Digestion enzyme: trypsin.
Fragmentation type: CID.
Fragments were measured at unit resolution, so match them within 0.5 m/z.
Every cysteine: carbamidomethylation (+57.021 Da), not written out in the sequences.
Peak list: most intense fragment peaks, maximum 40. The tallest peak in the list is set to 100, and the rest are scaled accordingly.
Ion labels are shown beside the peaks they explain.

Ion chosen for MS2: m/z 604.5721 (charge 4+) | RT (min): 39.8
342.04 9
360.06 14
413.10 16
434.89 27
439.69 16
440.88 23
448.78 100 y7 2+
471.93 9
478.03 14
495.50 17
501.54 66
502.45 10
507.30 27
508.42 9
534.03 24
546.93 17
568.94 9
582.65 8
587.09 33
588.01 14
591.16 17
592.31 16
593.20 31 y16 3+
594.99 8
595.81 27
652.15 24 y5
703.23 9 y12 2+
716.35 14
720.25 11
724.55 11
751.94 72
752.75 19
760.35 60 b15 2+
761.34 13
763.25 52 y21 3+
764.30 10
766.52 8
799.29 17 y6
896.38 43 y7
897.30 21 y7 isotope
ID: KLRPGSGGEKPPDEAPFTYQLK (confidence 0.90)
Mods: none
Formula: C109H171N29O33
Precursor mass error: -0.0 ppm
Matched intensity: 38%
Bond coverage: 6 of 21
Residues whose order the peaks leave open: L2-S6, G7-K10, P11-A15, T18-K22